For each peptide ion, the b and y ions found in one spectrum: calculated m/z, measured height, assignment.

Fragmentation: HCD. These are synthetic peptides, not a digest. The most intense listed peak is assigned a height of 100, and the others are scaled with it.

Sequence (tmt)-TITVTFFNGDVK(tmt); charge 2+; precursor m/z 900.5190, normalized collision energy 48
331.218[100] [b1]
376.276[35] [y1]
444.302[50] [b2]
475.344[38] [y2]
545.350[56] [b3]
590.371[2] [y3]
644.418[19] [b4]
647.393[4] [y4]
745.466[13] [b5]
761.435[4] [y5]
892.534[2] [b6]
1055.572[2] [y7]

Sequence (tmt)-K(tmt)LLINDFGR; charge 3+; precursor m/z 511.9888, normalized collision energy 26
175.119[4] [y1]
294.218[4] [b1(2+)]
350.760[5] [b2(2+)]
379.209[45] [y3]
407.302[12] [b3(2+)]
463.844[6] [b4(2+)]
520.865[3] [b5(2+)]
578.379[100] [b6(2+)]
608.279[4] [y5]
651.913[6] [b7(2+)]
680.424[8] [b8(2+)]
721.363[5] [y6]
834.447[3] [y7]
947.531[2] [y8]

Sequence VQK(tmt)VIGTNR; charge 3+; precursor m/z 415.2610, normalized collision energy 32
175.119[56] [y1]
228.134[23] [b2]
293.200[65] [b3(2+)]
342.734[3] [b4(2+)]
447.231[100] [y4]
508.824[81] [y7(2+)]
560.315[81] [y5]
572.854[25] [y8(2+)]
585.392[32] [b3]
659.383[27] [y6]
684.461[5] [b4]

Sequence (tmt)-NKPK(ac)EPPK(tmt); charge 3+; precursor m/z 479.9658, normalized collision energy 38
237.168[12] [y2(2+)]
285.184[2] [b3(2+)]
285.694[19] [y3(2+)]
376.276[51] [y1]
434.758[5] [b5(2+)]
435.268[3] [y5(2+)]
472.308[53] [b2]
473.328[100] [y2]
569.361[2] [b3]
570.381[46] [y3]
699.424[8] [y4]
739.466[2] [b4]
868.509[3] [b5]
869.529[4] [y5]

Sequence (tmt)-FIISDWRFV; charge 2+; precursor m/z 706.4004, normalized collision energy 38
265.155[6] [y2]
377.239[28] [b1]
421.256[3] [y3]
490.323[22] [b2]
574.327[12] [b7(2+)]
603.407[14] [b3]
607.335[100] [y4]
647.861[2] [b8(2+)]
690.439[7] [b4]
722.362[1] [y5]
805.466[66] [b5]
809.394[4] [y6]
922.478[5] [y7]
991.545[3] [b6]
1035.562[6] [y8]

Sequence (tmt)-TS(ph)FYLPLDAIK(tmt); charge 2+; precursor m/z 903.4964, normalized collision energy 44
331.218[38] [b1]
376.276[100] [y1]
489.360[25] [y2]
498.216[4] [b2]
560.397[67] [y3]
675.424[16] [y4]
788.508[5] [y5]
808.348[9] [b4]
885.561[39] [y6]
921.432[3] [b5]
998.645[5] [y7]
1161.708[2] [y8]

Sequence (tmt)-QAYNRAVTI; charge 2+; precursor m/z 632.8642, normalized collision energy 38
132.102[15] [y1]
233.150[78] [y2]
332.218[2] [y3]
358.229[100] [b1]
429.266[79] [b2]
431.740[93] [b5(2+)]
467.259[38] [b6(2+)]
516.793[59] [b7(2+)]
559.356[5] [y5]
567.317[42] [b8(2+)]
592.329[77] [b3]
673.399[11] [y6]
706.372[30] [b4]
836.462[20] [y7]
862.473[2] [b5]
907.500[53] [y8]
933.510[4] [b6]
1032.579[3] [b7]

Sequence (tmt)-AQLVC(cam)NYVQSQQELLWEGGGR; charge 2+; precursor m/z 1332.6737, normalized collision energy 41
175.119[11] [y1]
232.140[2] [y2]
289.162[3] [y3]
301.207[52] [b1]
346.183[33] [y4]
429.266[100] [b2]
475.226[9] [y5]
542.350[54] [b3]
641.418[28] [b4]
661.305[12] [y6]
774.389[7] [y7]
801.449[10] [b5]
887.473[14] [y8]
915.492[17] [b6]
1016.516[3] [y9]
1078.555[9] [b7]
1144.575[1] [y10]
1177.624[5] [b8]
1305.682[3] [b9]
1359.665[4] [y12]
1487.724[2] [y13]
1749.855[1] [y15]

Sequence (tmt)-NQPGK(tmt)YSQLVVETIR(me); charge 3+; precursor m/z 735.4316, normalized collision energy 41
189.135[100] [y1]
302.219[9] [y2]
344.213[76] [b1]
403.266[30] [y3]
472.272[69] [b2]
492.306[22] [b5(2+)]
532.309[8] [y4]
569.324[3] [b3]
573.837[12] [b6(2+)]
617.353[15] [b7(2+)]
626.346[10] [b4]
631.377[14] [y5]
681.383[56] [b8(2+)]
730.446[16] [y6]
737.925[43] [b9(2+)]
787.459[33] [b10(2+)]
789.974[2] [y11(2+)]
818.485[3] [y12(2+)]
836.993[9] [b11(2+)]
843.530[11] [y7]
867.012[27] [y13(2+)]
901.514[8] [b12(2+)]
931.041[4] [y14(2+)]
971.588[8] [y8]
1058.620[13] [y9]
1221.684[10] [y10]
1578.942[7] [y11]
1733.016[3] [y13]

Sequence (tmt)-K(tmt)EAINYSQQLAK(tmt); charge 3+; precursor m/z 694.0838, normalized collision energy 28
224.160[1] [y2(2+)]
294.218[2] [b1(2+)]
344.731[4] [y4(2+)]
358.739[15] [b2(2+)]
376.276[42] [y1]
394.258[19] [b3(2+)]
408.761[3] [y5(2+)]
447.313[100] [y2]
450.800[24] [b4(2+)]
507.821[57] [b5(2+)]
560.397[72] [y3]
587.428[2] [b1]
589.353[60] [b6(2+)]
632.869[55] [b7(2+)]
682.890[20] [y10(2+)]
696.898[75] [b8(2+)]
716.471[2] [b2]
760.927[98] [b9(2+)]
787.508[5] [b3]
816.514[20] [y5]
817.469[48] [b10(2+)]
852.988[17] [b11(2+)]
900.592[8] [b4]
903.546[24] [y6]
1014.635[10] [b5]
1066.609[6] [y7]
1177.698[6] [b6]
1180.652[6] [y8]
1264.730[6] [b7]
1392.789[2] [b8]

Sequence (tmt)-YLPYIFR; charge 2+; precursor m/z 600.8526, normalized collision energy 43
175.119[81] [y1]
322.187[13] [y2]
348.197[1] [y5(2+)]
393.234[82] [b1]
435.271[7] [y3]
506.318[100] [b2]
598.335[4] [y4]
603.370[10] [b3]
695.388[28] [y5]
766.434[38] [b4]
808.472[11] [y6]
879.518[6] [b5]

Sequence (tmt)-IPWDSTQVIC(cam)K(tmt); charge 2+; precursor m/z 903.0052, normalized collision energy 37
343.254[100] [b1]
376.276[30] [y1]
440.307[4] [b2]
536.306[58] [y2]
626.386[3] [b3]
649.390[47] [y3]
731.882[1] [y10(2+)]
741.413[18] [b4]
748.459[23] [y4]
828.445[3] [b5]
876.517[13] [y5]
929.493[4] [b6]
977.565[9] [y6]
1057.552[8] [b7]
1064.597[19] [y7]
1156.620[5] [b8]
1179.624[11] [y8]
1269.704[2] [b9]
1365.703[4] [y9]
1462.756[28] [y10]

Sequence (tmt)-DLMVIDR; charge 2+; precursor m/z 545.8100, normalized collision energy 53
175.119[100] [y1]
290.146[10] [y2]
345.197[97] [b1]
403.230[5] [y3]
458.281[96] [b2]
502.298[4] [y4]
589.322[58] [b3]
633.339[3] [y5]
688.390[6] [b4]
746.423[9] [y6]